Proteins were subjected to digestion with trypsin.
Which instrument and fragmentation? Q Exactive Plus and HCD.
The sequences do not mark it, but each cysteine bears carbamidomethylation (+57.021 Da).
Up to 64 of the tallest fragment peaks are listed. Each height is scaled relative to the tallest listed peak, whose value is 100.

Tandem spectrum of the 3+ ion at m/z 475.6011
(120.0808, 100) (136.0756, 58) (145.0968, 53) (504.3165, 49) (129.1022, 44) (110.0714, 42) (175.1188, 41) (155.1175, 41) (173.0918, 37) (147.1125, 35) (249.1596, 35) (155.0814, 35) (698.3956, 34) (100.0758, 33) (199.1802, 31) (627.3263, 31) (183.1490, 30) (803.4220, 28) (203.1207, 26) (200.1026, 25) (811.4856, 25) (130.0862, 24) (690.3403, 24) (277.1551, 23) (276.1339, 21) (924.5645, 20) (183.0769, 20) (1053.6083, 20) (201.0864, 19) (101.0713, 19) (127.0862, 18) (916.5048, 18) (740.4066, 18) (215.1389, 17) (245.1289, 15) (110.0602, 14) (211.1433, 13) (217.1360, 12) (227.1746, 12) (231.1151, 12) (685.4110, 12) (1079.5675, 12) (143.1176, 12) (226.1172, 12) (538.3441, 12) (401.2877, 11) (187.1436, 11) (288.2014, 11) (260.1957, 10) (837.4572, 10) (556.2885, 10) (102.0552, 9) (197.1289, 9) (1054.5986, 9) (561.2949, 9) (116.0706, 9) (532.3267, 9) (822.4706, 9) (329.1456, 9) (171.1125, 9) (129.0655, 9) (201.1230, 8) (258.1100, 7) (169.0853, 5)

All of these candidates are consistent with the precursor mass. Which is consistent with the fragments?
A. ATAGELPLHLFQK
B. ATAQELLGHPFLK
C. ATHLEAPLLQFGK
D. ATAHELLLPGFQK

(B)

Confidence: 99%
Peak identities: y1 (147.1125), y2 (260.1957), y4 (504.3165), y6 (698.3956), y7 (811.4856), y8 (924.5645), y9 (1053.6083), b2 (173.0918), y1-18 (129.1022), y1-17 (130.0862), b2-18 (155.0814), b3-18 (226.1172), a2 (145.0968), int. AQE (329.1456), immonium Q (101.0713), immonium E (102.0552), immonium H (110.0714), immonium F (120.0808)